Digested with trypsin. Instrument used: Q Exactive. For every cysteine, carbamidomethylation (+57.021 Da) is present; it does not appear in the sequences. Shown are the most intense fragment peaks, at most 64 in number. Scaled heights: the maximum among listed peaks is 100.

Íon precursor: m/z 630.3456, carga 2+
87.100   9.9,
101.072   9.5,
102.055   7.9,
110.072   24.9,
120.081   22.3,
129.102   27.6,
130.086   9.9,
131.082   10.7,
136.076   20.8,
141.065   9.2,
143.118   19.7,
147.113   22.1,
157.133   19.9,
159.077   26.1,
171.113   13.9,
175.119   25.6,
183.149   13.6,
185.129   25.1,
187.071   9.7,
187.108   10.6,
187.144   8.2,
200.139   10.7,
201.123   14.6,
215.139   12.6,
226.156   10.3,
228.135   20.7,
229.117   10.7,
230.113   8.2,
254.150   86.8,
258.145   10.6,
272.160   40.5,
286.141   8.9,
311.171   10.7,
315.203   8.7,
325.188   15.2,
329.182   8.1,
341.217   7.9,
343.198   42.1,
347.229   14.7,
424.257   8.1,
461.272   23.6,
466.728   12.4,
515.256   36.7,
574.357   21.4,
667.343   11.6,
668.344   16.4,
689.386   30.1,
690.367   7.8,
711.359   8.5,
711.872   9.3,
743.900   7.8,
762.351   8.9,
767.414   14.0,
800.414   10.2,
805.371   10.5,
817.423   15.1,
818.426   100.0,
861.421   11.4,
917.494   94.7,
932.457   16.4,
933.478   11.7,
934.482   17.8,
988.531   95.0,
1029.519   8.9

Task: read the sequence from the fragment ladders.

In neutral form, the 2+ precursor at m/z 630.3456 has a mass of 1258.677 Da.

y ladder (C-terminus first), start = water + proton (19.018):
y1 147.113: +128.095 = K
y3 347.229: +200.116 = possibly L/I + S, or T + V (order not shown)
y4 461.272: +114.043 = N
y5 574.357: +113.085 = L/I
y6 689.386: +115.029 = D
y7 818.426: +129.040 = E
y8 917.494: +99.068 = V
y9 988.531: +71.037 = A
Whole peptide (MH+) minus the last y ion: 271.15 = a gap (residues unknown)

We read the b series from the N-terminus, starting from a proton (1.007):
b2 159.077: +158.070 = possibly A + S, or G + T (order not shown)
b3 272.160: +113.083 = L/I
b4 343.198: +71.038 = A

That gives {158.070}LAVEDLN{200.116}K; these steps do not settle the rest. Any L could be I.

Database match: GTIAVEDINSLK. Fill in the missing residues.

158.070 = GT (calculated 158.069)
200.116 = SL (calculated 200.116)
Whole peptide: calculated 1258.677 Da, measured 1258.677.

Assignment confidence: near certain
Peak assignments: E immonium at 102.055, y1-H2O at 129.102, y1-NH3 at 130.086, a2 at 131.082, b2-H2O at 141.065, int. AV-CO at 143.118, y1 at 147.113, int. IA-CO at 157.133, b2 at 159.077, int. AV at 171.113, int. IA at 185.129, int. TI-CO at 187.144, int. IN-CO at 200.139, int. SL at 201.123, int. TI at 215.139, int. IN at 228.135, int. VE at 229.117, b3-H2O at 254.150, b3 at 272.160, a4 at 315.203, b4-H2O at 325.188, b4 at 343.198, y3 at 347.229, b5-H2O at 424.257, y4 at 461.272, y5 at 574.357, y6 at 689.386, y7-H2O at 800.414, y7 at 818.426, y8 at 917.494, y9 at 988.531